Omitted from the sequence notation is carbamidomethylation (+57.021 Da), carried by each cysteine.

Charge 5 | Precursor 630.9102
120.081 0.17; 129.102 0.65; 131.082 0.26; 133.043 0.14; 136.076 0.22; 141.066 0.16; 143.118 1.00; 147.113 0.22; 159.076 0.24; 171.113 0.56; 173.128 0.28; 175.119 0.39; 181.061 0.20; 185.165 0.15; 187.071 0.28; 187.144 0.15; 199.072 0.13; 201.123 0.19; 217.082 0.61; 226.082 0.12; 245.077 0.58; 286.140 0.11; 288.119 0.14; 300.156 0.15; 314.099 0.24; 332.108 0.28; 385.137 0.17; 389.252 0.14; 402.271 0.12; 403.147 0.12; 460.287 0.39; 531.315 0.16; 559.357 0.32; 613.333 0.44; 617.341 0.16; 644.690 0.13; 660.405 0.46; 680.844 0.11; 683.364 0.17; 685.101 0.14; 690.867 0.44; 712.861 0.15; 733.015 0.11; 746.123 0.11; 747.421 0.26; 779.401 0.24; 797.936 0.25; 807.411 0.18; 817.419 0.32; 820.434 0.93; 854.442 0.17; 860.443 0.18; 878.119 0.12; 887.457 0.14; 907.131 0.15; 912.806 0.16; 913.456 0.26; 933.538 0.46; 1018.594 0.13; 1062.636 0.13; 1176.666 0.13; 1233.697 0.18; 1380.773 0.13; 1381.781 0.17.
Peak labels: Imm-F = 120.081 | Imm-C(cam) = 133.043 | a2 = 143.118 | b2 = 171.113 | y1 = 175.119 | b3 = 286.140 | internal ESA = 288.119 | internal DES-H2O = 314.099 | internal DES = 332.108 | y3 = 389.252 | internal ADES = 403.147 | y4 = 460.287 | y9²⁺ = 531.315 | y5 = 559.357 | y11²⁺ = 617.341 | y17³⁺ = 644.690 | y6 = 660.405 | y12²⁺ = 690.867 | y13²⁺ = 747.421 | y14²⁺ = 797.936 | y7 = 820.434
ID: VADESAENCDKSLHTLFGDKLCTVATLR
ID confidence: 0.99
Elemental formula: C132H216N38O47S2
Monoisotopic mass: 3149.5121 Da
Matched intensity: 42%
Bond coverage: 14 of 27
Taxon: Homo sapiens
Observed mass: 3149.515 Da

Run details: The sample was obtained from Homo sapiens. Sample details: clinical group: histologically normal; time: fetal; material: gut; extract: basic reversed-phase peptide fractionation; method: basic reversed-phase fractionation, LTQ Orbitrap Elite; fraction: 14. Fragmentation used: HCD.